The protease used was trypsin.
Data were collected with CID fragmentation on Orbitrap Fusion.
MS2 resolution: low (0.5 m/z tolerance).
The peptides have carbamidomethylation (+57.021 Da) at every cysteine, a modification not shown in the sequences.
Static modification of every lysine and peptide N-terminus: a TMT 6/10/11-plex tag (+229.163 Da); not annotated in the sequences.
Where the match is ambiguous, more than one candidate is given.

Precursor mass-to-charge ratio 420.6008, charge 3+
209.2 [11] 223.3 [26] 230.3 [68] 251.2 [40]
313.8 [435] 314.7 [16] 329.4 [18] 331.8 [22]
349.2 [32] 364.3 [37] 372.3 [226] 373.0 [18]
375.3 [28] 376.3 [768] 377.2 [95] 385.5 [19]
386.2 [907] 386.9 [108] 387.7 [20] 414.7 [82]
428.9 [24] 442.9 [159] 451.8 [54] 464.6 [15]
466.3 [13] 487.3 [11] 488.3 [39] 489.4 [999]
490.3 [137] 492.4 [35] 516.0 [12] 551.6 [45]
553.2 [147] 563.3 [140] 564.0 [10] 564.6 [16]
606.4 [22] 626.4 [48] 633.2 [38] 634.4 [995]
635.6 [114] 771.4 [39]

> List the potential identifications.
#1 VYAAHLK: confident

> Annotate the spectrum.
376.3 [y1]; 489.4 [y2]; 626.4 [y3]; 313.8 [y3++]; 349.2 [y4++]; 492.4 [b2]; 563.3 [b3]; 634.4 [b4]; 771.4 [b5]; 386.2 [b5++]; 442.9 [b6++]; 414.7 [p-H2O+++]; 377.2 [y1 iso1]; 490.3 [y2 iso1]; 635.6 [b4 iso1]

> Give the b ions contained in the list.
b2, b3, b4, b5 and b6.